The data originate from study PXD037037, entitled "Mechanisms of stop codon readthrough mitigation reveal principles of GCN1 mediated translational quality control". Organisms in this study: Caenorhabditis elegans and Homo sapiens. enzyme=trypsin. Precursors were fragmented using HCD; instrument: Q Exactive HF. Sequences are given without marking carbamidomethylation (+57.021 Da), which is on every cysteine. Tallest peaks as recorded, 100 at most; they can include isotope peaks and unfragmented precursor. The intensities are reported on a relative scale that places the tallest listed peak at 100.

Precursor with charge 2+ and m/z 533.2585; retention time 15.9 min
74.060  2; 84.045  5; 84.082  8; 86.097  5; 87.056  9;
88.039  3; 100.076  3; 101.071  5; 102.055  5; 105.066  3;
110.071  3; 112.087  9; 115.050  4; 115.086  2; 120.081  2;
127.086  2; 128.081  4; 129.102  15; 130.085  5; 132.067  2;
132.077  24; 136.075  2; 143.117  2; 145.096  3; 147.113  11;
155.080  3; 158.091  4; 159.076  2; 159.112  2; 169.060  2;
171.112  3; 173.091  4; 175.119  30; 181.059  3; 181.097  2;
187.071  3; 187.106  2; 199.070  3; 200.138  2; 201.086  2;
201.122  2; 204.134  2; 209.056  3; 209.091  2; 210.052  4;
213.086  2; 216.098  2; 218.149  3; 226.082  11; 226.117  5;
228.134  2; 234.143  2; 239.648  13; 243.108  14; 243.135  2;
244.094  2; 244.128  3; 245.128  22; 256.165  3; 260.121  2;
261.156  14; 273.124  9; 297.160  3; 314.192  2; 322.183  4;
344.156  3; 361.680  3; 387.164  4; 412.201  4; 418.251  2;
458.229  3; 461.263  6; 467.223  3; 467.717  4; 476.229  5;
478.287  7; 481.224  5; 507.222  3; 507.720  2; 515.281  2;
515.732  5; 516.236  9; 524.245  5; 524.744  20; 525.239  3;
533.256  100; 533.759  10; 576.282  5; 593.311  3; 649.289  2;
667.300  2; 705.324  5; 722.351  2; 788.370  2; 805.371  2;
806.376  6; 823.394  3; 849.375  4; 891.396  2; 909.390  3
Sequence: NQTEDFRR (99%)
Chemical formula: C43H68N16O16
Calculated monoisotopic mass: 1064.4999 Da
Error: +2.4 ppm
Share of listed intensity explained: 51%
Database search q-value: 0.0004
From protein: Large ribosomal subunit protein eL24 (rpl-24, O01868)
Residues: 98-105
Protein's organism: Caenorhabditis elegans
Neutral mass: 1064.502 Da
Residues the ladder does not order: F6-R7
Assignments: 74.060 is immonium T, 84.045 is immonium E-H2O, 87.056 is a1, 88.039 is immonium D, 101.071 is immonium Q, 102.055 is immonium E, 112.087 is immonium R-NH3, 120.081 is immonium F, 158.091 is y1-NH3, 175.119 is y1, 226.082 is b2-NH3, 243.108 is b2, 297.160 is y4++, 314.192 is y2-NH3, 344.156 is b3, 361.680 is y5++, 412.201 is y6++, 461.263 is y3-NH3, 467.223 is y7-H2O++, 467.717 is y7-NH3++, 476.229 is y7++, 478.287 is y3, 524.245 is p-H2O++, 524.744 is p-NH3++, 533.256 is p++, 533.759 is p++ iso1, 576.282 is y4-NH3, 593.311 is y4, 705.324 is y5-NH3, 722.351 is y5, 806.376 is y6-NH3, 823.394 is y6, 891.396 is b7